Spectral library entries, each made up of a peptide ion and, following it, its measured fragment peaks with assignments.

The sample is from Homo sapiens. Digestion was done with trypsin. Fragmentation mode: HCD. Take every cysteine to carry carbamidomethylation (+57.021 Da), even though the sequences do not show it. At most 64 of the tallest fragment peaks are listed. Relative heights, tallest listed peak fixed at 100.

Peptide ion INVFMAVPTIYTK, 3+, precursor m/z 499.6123
{120.0815, 12} immonium F
{129.1029, 17} y1-H2O
{130.0869, 10} y1-NH3
{136.0763, 9} immonium Y
{147.1134, 14} y1
{171.1135, 17} internal AV
{181.0979, 23} internal PT-H2O
{186.1243, 10} internal NV-CO
{187.1448, 7}
{199.1087, 19} internal PT
{203.1186, 11}
{214.1194, 9} internal NV
{219.1499, 6} internal VF-CO
{228.1353, 25} b2
{230.1511, 12} y2-H2O
{247.1453, 9} internal VF
{248.1617, 32} y2
{249.1620, 8}
{251.1221, 12} internal FM-CO
{265.1194, 9} internal YT
{279.1173, 18} internal FM
{282.1824, 7}
{294.1825, 26} internal PTI-H2O
{299.1727, 6}
{312.1931, 18} internal PTI
{316.1677, 7}
{327.2038, 15} b3
{333.1595, 6}
{344.1616, 15}
{350.1550, 19} internal FMA
{361.1888, 27} internal NVF
{361.7093, 46} y6^2
{378.1993, 8}
{387.2039, 8}
{393.2130, 9} y3-H2O
{398.2420, 6}
{404.2006, 10}
{411.2254, 53} y3
{415.1966, 11}
{429.2520, 12}
{447.2620, 14}
{449.2228, 6} internal VFMA
{457.2466, 8} b4-NH3
{474.2735, 8} b4
{475.2014, 8}
{475.2606, 10} internal PTIY
{492.2298, 11} internal NVFM
{518.2436, 13}
{524.3103, 36} y4
{540.2855, 6}
{546.2398, 34}
{558.2943, 11}
{563.2662, 22}
{576.3058, 6} internal PTIYT
{588.2892, 7} b5-NH3
{605.3144, 8} b5
{607.3472, 7} y5-H2O
{625.3582, 45} y5
{631.3300, 14}
{635.3426, 27}
{659.3246, 12} b6-NH3
{676.3519, 17} b6
{704.4009, 28} y6-H2O
{722.4112, 100} y6
Certainty: 99%

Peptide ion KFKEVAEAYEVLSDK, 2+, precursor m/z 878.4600
{129.1024, 100} y1-H2O
{130.0862, 10} y1-NH3
{136.0757, 7} immonium Y
{147.1127, 19} y1
{226.1177, 7}
{231.1489, 9}
{240.1340, 14}
{243.1085, 7}
{258.1604, 6} b2-H2O
{262.1397, 23} y2
{276.1704, 40} b2
{293.1141, 5} internal YE
{349.1716, 59} y3
{357.2134, 6} internal KEV
{387.2012, 6} internal FKE-H2O
{404.2652, 22} b3
{405.2144, 16} internal FKE
{462.2553, 47} y4
{504.2829, 7} internal FKEV
{515.2987, 23} b4-H2O
{516.2927, 7}
{533.3118, 12} b4
{561.3242, 24} y5
{598.3049, 9} b10^2
{604.3778, 7} a5
{614.3682, 13} b5-H2O
{632.3761, 28} b5
{633.8399, 6}
{647.8381, 9} b11^2
{663.3007, 12}
{674.3920, 8}
{690.3673, 14} y6
{703.4148, 16} b6
{732.3723, 8} y13-NH3^2
{740.8798, 72} y13^2
{769.3874, 8}
{776.3904, 5}
{777.9011, 36}
{805.4094, 10} b14^2
{814.4135, 34} y14^2
{832.4529, 19} b7
{853.4286, 23} y7
{856.9354, 11}
{857.4236, 6}
{869.4595, 27} parent-H2O^2
{869.9533, 46} parent-NH3^2
{903.4921, 16} b8
{924.4698, 27} y8
{1019.5068, 5}
{1020.5154, 7}
{1053.5066, 31} y9
{1066.5645, 8} b9
{1067.5449, 8}
{1124.5474, 75} y10
{1166.5754, 5}
{1195.6027, 21} b10
{1196.5900, 10}
{1223.6116, 52} y11
{1294.6680, 20} b11
{1334.6499, 10} y12-H2O
{1352.6577, 52} y12
{1407.7587, 18} b12
{1480.7524, 19} y13
{1627.8326, 5} y14
Certainty: 99%

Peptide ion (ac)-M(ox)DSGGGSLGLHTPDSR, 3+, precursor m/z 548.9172
{102.0556, 2}
{110.0718, 15} immonium H
{120.0813, 3}
{145.0975, 2}
{148.0429, 7}
{149.0270, 2}
{162.0587, 12} a1
{173.0923, 2}
{175.0718, 4} internal DS-CO
{175.1193, 13} y1
{190.0536, 100} b1
{203.0667, 5} internal DS
{228.1346, 3}
{241.0824, 2} b2-CH4SO
{262.1514, 78} y2
{305.0802, 10} b2
{305.1609, 10}
{356.6730, 3} y6^2
{392.1123, 2} b3
{402.2470, 2}
{441.7259, 3} y8^2
{443.1531, 3}
{474.2313, 24} y4
{498.2682, 2} y9^2
{512.2626, 11}
{516.2623, 4}
{521.5786, 4}
{527.5825, 9} parent-CH4SO^3
{531.2544, 3}
{532.2893, 8}
{541.7836, 4} y10^2
{543.6107, 3}
{556.2371, 2}
{570.2944, 6} y11^2
{575.2794, 24} y5
{589.8008, 3} y12-H2O^2
{598.8059, 10} y12^2
{618.3126, 7} y13-H2O^2
{627.3162, 25} y13^2
{661.8271, 7} y14-H2O^2
{670.8331, 19} y14^2
{679.3522, 2}
{694.3279, 3} y6-H2O
{708.8320, 2}
{710.3358, 4}
{712.3386, 24} y6
{719.3411, 22} y15-H2O^2
{722.2565, 2}
{728.3463, 52} y15^2
{729.4259, 4}
{736.3741, 5}
{744.3548, 3}
{780.4010, 3}
{825.4233, 5} y7
{863.4009, 2}
{881.4116, 7}
{882.4464, 21} y8
{910.4731, 2}
{982.4609, 9}
{992.4815, 3}
{995.5276, 4} y9
{1079.5121, 4}
{1176.5309, 3}
{1194.5408, 14}
Certainty: 99%

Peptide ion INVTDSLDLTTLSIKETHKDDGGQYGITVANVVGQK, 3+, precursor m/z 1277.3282
{129.1019, 9} y1-H2O
{147.1127, 8} y1
{183.1128, 6} internal VT-H2O
{186.1232, 12} internal NV-CO
{200.1391, 6} a2
{201.1231, 9} internal VT
{211.1075, 8} b2-NH3
{214.1180, 11} internal NV
{228.1336, 100} b2
{304.1143, 5} internal TDS
{315.1664, 8} y3-NH3
{316.1489, 5} internal VTD
{327.2018, 24} b3
{332.1917, 33} y3
{410.2384, 9} b4-H2O
{411.2244, 5} b4-NH3
{428.2492, 6} b4
{430.1936, 5} internal NVTD
{431.2596, 29} y4
{530.3282, 9} y5
{532.2273, 8}
{543.2791, 7} b5
{595.2749, 5}
{612.3015, 6} b6-H2O
{630.3059, 11} b6
{644.3698, 18} y6
{715.4064, 21} y7
{814.4810, 9} y8
{858.4154, 9} b8
{915.5206, 18} y9
{993.5015, 5} y19^2
{1085.6284, 13} y11
{1172.6056, 5} y22^2
{1200.6162, 6}
{1229.6433, 8}
{1260.6456, 5}
{1264.1510, 6} y24-NH3^2
{1272.0120, 5}
{1272.6492, 12} y24^2
{1273.6737, 7}
{1329.6882, 13}
{1371.7208, 6}
{1379.7209, 10} y26^2
{1402.2114, 5}
{1422.2480, 8}
{1430.2439, 11} y27^2
{1486.7809, 9} b14
{1490.8016, 12} y15
{1491.8014, 17} y15 13C
{1500.7603, 5}
{1535.7872, 12} y29-NH3^2
{1536.3126, 8}
{1544.2927, 12} y29^2
{1587.3120, 5}
{1601.3398, 9}
{1601.8638, 8}
{1606.8400, 5}
{1644.8557, 16}
{1702.3660, 11}
{1703.3938, 7}
{1720.8706, 6}
{1752.4230, 9}
{1752.8972, 20}
{1802.4658, 6}
Certainty: 99%

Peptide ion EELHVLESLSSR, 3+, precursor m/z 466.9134
{102.0556, 16} a1
{110.0718, 12} immonium H
{120.0811, 2}
{130.0502, 4}
{158.0928, 4} y1-NH3
{171.0767, 2}
{173.1288, 14} internal SL-CO
{175.0954, 2} y3^2
{175.1193, 11} y1
{185.1651, 2}
{195.0768, 2}
{199.0717, 4}
{201.1238, 4} internal SL
{213.0873, 2}
{231.0979, 3} a2
{231.6374, 5} y4^2
{237.1349, 2} internal HV
{241.0821, 3} b2-H2O
{245.1249, 2} y2-NH3
{251.1508, 4} internal LH
{262.1514, 12} y2
{266.1487, 3} y5-H2O^2
{304.2742, 2}
{314.1458, 2}
{331.1729, 3} y3-H2O
{332.1569, 3} y3-NH3
{338.1950, 2}
{349.1836, 100} y3
{350.2190, 4} internal LHV
{448.9020, 2}
{451.2258, 1}
{454.2051, 2}
{457.2667, 8}
{460.2306, 1} b8-H2O^2
{462.2676, 22} y4
{463.2307, 6}
{472.2158, 2}
{479.2628, 2} internal ELHV
{491.2254, 26} b4-H2O
{493.7688, 3}
{509.2364, 6} b4
{514.2816, 3} y9^2
{531.2894, 5} y5-H2O
{549.3000, 50} y5
{562.2993, 9}
{590.2943, 62} b5-H2O
{592.3464, 2}
{608.3047, 7} b5
{642.3216, 3}
{660.3326, 9} y6-H2O
{668.3622, 2}
{675.3839, 3}
{678.3431, 21} y6
{686.3726, 2}
{703.3787, 30} b6-H2O
{721.3888, 3} b6
{791.4276, 7} y7
{832.4217, 17} b7-H2O
{850.4335, 3} b7
{883.4315, 2}
{890.4955, 5} y8
{901.4435, 16}
{919.4542, 14} b8-H2O
{937.4652, 3} b8
Certainty: 99%